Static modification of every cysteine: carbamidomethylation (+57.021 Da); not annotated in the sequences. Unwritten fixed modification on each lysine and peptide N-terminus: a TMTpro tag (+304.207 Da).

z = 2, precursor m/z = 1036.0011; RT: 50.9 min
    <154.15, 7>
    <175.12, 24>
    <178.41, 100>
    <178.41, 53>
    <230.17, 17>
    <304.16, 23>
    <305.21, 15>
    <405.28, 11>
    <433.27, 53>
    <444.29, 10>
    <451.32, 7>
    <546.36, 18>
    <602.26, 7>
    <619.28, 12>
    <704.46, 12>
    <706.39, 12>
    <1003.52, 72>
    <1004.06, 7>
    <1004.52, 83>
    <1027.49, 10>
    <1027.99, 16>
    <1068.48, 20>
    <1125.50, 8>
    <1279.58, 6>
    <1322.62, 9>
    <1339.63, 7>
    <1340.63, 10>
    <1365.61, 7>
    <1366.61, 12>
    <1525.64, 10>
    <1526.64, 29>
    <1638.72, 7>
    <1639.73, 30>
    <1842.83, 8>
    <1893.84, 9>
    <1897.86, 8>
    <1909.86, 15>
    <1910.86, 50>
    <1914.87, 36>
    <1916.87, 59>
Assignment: QICSCDGLTIWEER
P(correct): 0.99
Lower-ranked matches: none found
Modified residues: only the fixed ones
Elemental formula: C81[13C]7H140N22[15N]2O29S2
Monoisotopic mass: 2069.9835 Da
Mass error: +2.0 ppm
Share of listed intensity explained: 47%
Cleavages seen: 9 of 13
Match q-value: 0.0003
Neutral mass: 2069.988 Da
Order not shown by the fragments: S4-D6, L8-T9, W11-E12
Fragment ions: y1 (175.12), y2 (304.16), y4 (619.28), y8 (1003.52), y11 (1365.61), y12 (1525.64), y13 (1638.72), b1 (433.27), b2 (546.36), b3 (706.39), b6 (1068.48), b7 (1125.50), b9 (1339.63), y4-NH3 (602.26), a1 (405.28), prec-NH3^2+ (1027.49), whole tag (305.21), y8 isotope (1004.52), prec-NH3^2+ isotope (1027.99), b9 isotope (1340.63)

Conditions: The sample originates from Homo sapiens. Sample details: strain: HCT116; material: cell lysate; extract: soluble fraction after 48-58 °C heat gradient; multiplexed treatments: water control, O-acetyl-ADP-ribose, ADP-ribose, nicotinamide, NAD, AMP (1 mM each). Digestion enzyme: trypsin. Run on Orbitrap Fusion Lumos, fragmented with HCD.